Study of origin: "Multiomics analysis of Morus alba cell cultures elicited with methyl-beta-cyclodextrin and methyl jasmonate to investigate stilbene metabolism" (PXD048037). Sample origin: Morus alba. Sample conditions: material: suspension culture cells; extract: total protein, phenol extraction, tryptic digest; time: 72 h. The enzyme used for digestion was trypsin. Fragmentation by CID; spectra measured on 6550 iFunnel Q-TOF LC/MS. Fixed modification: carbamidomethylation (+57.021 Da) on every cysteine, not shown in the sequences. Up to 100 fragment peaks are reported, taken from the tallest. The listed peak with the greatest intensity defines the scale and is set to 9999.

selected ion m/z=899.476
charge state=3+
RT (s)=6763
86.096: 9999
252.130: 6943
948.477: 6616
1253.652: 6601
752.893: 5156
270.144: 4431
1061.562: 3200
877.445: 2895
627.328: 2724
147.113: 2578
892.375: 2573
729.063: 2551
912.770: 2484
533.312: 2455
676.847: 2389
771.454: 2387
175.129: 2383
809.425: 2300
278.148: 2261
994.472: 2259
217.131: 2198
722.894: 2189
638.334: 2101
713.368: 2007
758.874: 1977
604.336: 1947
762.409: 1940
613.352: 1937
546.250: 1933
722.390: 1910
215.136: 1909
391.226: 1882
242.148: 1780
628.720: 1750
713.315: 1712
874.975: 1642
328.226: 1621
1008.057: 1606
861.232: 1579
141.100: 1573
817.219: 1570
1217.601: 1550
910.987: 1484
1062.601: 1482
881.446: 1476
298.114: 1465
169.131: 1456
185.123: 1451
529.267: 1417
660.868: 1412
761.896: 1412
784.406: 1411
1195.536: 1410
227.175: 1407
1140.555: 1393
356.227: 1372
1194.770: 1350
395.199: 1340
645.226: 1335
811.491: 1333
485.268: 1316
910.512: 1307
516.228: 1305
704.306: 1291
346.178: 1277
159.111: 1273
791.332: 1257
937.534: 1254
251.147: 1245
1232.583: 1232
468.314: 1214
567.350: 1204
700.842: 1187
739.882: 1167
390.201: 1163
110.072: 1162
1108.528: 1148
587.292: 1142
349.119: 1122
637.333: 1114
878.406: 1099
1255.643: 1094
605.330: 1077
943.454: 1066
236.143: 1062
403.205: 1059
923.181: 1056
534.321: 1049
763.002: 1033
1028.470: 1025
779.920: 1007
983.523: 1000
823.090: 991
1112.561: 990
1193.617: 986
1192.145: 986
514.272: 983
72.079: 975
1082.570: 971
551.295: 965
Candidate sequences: {"LTAFELVHDNIPATLIADSAAAALMK": "90%"}
Mods: none
Chemical formula: C121H198N30O37S
Explained intensity: 38%
Bond coverage: 11 of 25
Neutral mass: 2695.406 Da
Assignments:
Imm-V	72.079
Imm-L/I	86.096
Imm-H	110.072
y1	147.113
b2	215.136
PAT internal	270.144
y2	278.148
FEL internal	390.201
y5	533.312
PATLIA internal	567.350
b11^2	627.328
y15^2	722.390
y15^2 isotope	722.894
b14-H2O^2	752.893
b14^2	761.896
y8	762.409
b15-H2O^2	809.425
b16^2	874.975
y9	877.445
b17^2	910.512
y10	948.477
y11	1061.562
b21^2	1082.570
b10	1140.555
b11	1253.652